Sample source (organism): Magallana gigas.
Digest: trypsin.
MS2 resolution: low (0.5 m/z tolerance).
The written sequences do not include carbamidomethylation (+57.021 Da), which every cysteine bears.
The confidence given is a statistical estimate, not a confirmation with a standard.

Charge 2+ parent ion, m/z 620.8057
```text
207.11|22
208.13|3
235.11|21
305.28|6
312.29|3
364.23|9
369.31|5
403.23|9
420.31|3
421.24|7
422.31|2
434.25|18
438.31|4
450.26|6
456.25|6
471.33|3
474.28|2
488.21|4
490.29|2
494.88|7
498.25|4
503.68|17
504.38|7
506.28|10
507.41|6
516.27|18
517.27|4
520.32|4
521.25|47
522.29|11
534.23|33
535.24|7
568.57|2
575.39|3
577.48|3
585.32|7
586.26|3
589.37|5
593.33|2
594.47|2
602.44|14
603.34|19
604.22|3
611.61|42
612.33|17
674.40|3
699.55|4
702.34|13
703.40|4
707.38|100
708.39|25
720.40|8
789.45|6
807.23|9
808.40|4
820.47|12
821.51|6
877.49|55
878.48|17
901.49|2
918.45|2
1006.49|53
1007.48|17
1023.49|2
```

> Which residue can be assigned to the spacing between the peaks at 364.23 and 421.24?
Observed 57.01, residue mass 57.02, matched to glycine (G).

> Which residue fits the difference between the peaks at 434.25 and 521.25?
The step is 87.00; serine (S) has residue mass 87.03 and matches it.

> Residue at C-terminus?
K, that is, lysine.

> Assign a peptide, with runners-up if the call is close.
SFEGLSVSESAK
How sure: 0.99
Next best: n/a

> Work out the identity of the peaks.
a2: 207.11
b2: 235.11
y3: 305.28
b3: 364.23
b4-H2O: 403.23
b4: 421.24
b4 isotope: 422.31
y4: 434.25
y10 2+: 503.68
a5: 506.28
b5-H2O: 516.27
y5: 521.25
y5 isotope: 522.29
b5: 534.23
b5 isotope: 535.24
a6: 593.33
y6-H2O: 602.44
b6-H2O or y6-NH3: 603.34
precursor-H2O 2+: 611.61
b7-H2O: 702.34
b7-H2O isotope: 703.40
y7: 707.38
y7 isotope: 708.39
b7: 720.40
b8-H2O: 789.45
y8: 820.47
y8 isotope: 821.51
y9: 877.49
y9 isotope: 878.48
b9-H2O: 918.45
y10: 1006.49
y10 isotope: 1007.48
b10: 1023.49

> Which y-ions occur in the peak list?
y3, y4, y5, y7, y8, y9 and y10.

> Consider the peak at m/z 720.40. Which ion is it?
The peak at m/z 720.40 is assigned to b7, which represents the first 7 residues (SFEGLSV), charge 1+.

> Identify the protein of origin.
Radial spoke head protein 9 homolog (A0A8W8ICW5), residues 191 to 202 (other genes whose proteins hold it: 2).